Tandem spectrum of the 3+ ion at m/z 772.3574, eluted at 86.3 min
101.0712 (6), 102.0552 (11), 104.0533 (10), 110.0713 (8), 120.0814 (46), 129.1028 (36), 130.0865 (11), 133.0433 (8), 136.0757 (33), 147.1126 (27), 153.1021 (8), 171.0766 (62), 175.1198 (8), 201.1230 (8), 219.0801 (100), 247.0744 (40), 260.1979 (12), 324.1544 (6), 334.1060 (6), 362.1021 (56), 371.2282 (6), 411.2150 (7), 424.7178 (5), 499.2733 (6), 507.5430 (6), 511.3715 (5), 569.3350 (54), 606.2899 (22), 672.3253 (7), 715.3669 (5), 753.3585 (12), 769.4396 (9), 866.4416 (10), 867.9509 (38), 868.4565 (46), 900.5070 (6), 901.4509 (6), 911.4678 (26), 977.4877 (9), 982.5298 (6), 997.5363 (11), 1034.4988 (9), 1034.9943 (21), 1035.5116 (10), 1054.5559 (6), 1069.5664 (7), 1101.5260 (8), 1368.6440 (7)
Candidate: DMDMSPLRPQNYLFGC[+57.0215]ELK as its M+1 isotope (prob. 75%); DMDMSPLRPQN[+0.9840]YLFGC[+57.0215]ELK (prob. 10%); DMDMSPLRPQ[+0.9840]NYLFGC[+57.0215]ELK (prob. 5%)
Protein match: Nucleophosmin (NPM1, P06748)
Measured neutral mass: 2314.050 Da (M+1 peak)
Peak labels (best match):
101.0712 6 Q immonium
102.0552 11 E immonium
104.0533 10 M immonium
110.0713 8 ?
120.0814 46 F immonium
129.1028 36 y1-H2O
130.0865 11 y1-NH3
133.0433 8 C(cam) immonium
136.0757 33 Y immonium
147.1126 27 y1
153.1021 8 ?
171.0766 62 ?
175.1198 8 ?
201.1230 8 ?
219.0801 100 a2
247.0744 40 b2
260.1979 12 y2
324.1544 6 ?
334.1060 6 a3
362.1021 56 b3
371.2282 6 y3-H2O
411.2150 7 ?
424.7178 5 y7-H2O++
499.2733 6 ?
507.5430 6 ?
511.3715 5 ?
569.3350 54 ?
606.2899 22 y5
672.3253 7 ?
715.3669 5 ?
753.3585 12 y6
769.4396 9 ?
866.4416 10 y7
867.9509 38 y14++
868.4565 46 y14++ iso1
900.5070 6 ?
901.4509 6 ?
911.4678 26 y15++
977.4877 9 ?
982.5298 6 ?
997.5363 11 ?
1034.4988 9 y17++
1034.9943 21 y17++ iso1
1035.5116 10 ?
1054.5559 6 ?
1069.5664 7 ?
1101.5260 8 ?
1368.6440 7 ?

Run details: Sample origin: Homo sapiens. Recorded for this sample: material: kidney tissue; method: LC-MS/MS, Q Exactive HF. The fragmentation method was HCD.